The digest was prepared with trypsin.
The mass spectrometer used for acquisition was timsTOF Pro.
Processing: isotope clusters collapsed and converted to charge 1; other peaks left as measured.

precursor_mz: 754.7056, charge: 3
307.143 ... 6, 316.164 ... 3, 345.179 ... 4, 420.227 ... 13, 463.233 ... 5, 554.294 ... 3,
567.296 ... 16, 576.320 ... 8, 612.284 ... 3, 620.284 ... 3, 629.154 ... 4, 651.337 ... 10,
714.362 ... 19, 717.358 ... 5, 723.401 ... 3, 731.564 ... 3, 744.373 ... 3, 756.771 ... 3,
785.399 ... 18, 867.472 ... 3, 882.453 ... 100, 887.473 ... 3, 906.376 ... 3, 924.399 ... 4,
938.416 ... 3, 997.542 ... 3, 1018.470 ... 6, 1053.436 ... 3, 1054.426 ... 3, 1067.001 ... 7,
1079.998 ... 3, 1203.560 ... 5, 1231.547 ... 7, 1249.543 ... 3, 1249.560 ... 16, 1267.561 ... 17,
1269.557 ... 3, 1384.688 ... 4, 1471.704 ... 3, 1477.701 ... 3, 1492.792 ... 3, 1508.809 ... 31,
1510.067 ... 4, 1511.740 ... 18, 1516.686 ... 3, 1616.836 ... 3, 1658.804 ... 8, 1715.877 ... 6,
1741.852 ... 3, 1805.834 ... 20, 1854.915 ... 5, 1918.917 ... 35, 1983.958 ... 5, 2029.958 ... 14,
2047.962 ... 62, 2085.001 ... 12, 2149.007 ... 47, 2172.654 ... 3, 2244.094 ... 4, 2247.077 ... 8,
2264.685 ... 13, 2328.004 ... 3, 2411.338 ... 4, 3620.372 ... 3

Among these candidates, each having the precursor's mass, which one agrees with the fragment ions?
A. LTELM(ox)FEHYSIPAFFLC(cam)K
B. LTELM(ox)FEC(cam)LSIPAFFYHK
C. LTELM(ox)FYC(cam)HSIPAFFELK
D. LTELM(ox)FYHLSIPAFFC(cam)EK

LTELM(ox)FEHYSIPAFFLC(cam)K, option A.

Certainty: firm, 99%
Fragment matches:
307.143: y(2)
316.164: int(PAF)
420.227: y(3)
463.233: int(PAFF)
567.296: y(4)
576.320: int(PAFFL)
714.362: y(5)
785.399: y(6)
882.453: y(7)
1203.560: b(10)-CH4SO
1249.560: b(10)-H2O
1267.561: b(10)
1477.701: b(12)
1511.740: y(12)
1658.804: y(13)
1805.834: y(14)
1854.915: y(15)-CH4SO
1918.917: y(15)
1983.958: y(16)-CH4SO
2029.958: y(16)-H2O
2047.962: y(16)
2085.001: y(17)-CH4SO
2149.007: y(17)